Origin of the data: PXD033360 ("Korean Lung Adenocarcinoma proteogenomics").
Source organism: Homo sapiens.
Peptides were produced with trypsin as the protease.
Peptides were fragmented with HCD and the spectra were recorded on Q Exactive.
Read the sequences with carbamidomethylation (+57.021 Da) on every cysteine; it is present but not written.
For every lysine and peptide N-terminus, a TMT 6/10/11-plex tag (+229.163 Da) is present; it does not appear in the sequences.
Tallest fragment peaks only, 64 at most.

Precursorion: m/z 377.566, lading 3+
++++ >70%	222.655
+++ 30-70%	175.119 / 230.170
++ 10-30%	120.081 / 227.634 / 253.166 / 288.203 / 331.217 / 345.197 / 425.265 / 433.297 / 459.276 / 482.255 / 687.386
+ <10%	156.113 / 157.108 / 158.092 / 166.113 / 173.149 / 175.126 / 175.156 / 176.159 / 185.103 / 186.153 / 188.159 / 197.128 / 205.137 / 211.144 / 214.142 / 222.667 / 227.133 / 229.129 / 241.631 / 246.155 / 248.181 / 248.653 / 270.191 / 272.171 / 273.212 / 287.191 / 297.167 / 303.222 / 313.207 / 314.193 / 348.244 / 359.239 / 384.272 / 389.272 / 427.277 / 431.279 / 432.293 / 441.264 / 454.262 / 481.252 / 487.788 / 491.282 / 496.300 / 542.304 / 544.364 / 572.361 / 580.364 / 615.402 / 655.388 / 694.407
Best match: TQLDLRR (99%)
Modified residues: only the fixed ones
Elemental formula: C45[13C]4H88N15[15N]O14
Share of listed intensity explained: 53%
Bonds covered: 6 of 6
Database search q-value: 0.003
Protein: Phospholipid transfer protein (PLTP, P55058)
Protein positions: 386-392
Taxon: Homo sapiens
Neutral mass: 1129.676 Da
Order not shown by the fragments: none
Annotated peaks: 175.12 is y1 +R, 166.11 is y2++ +R, 222.66 is y3++ +L, 331.22 is b1 +T, 459.28 is b2 +Q, 572.36 is b3 +L, 687.39 is b4 +D, 157.11 is y1-H2O, 158.09 is y1-NH3, 313.21 is y2-H2O, 314.19 is y2-NH3, 427.28 is y3-NH3, 214.14 is y3-NH3++, 542.30 is y4-NH3, 655.39 is y5-NH3, 441.26 is b2-H2O, 303.22 is a1, 431.28 is a2, 544.36 is a3, 270.19 is LR internal, 230.17 is tag ion